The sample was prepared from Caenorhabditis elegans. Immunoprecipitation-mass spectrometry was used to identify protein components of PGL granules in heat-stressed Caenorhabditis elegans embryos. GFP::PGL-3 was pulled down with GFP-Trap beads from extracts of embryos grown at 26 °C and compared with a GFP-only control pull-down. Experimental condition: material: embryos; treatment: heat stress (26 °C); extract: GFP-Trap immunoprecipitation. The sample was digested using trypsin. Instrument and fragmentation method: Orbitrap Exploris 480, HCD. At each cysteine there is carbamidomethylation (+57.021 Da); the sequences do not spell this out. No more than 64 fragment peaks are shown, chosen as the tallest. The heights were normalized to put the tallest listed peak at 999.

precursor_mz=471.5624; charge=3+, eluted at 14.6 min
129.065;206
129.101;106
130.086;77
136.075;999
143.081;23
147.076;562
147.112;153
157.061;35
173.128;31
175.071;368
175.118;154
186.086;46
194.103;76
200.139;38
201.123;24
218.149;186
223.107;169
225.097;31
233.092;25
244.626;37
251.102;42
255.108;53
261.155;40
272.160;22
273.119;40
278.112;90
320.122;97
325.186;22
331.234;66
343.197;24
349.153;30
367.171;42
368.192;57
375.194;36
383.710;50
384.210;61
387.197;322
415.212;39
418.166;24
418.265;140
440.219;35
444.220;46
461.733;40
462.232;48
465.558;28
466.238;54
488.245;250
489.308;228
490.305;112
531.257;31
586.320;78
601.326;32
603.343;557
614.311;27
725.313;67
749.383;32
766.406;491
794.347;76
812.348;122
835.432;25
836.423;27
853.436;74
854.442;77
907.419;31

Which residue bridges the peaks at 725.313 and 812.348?
The spacing of 87.035 matches serine (S), whose residue mass is 87.032.

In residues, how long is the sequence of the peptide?
The peptide has 14 residues.

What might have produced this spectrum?
AASHVSGDSLTPDR
Confidence in the match: confident

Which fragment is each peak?
| m/z | ion |
|---|---|
| 143.08 | b2 |
| 175.12 | y1 |
| 194.10 | y3²⁺ |
| 244.63 | y4²⁺ |
| 273.12 | y2-NH3 |
| 367.17 | b4 |
| 387.20 | y3 |
| 465.56 | prec-H2O³⁺ |
| 466.24 | b5 |
| 488.25 | y4 |
| 601.33 | y5 |
| 725.31 | b8 |
| 794.35 | b9-H2O |
| 812.35 | b9 |
| 907.42 | b10-H2O |

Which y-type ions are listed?
y1, y3, y4 and y5.

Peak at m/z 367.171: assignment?
What appears at m/z 367.171 is b4, namely the first 4 residues (AASH), charge 1+.

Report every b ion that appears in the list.
b2, b4, b5, b8 and b9.

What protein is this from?
NAD(P)-binding protein (dhs-12, G5EG13), residues 133 to 146.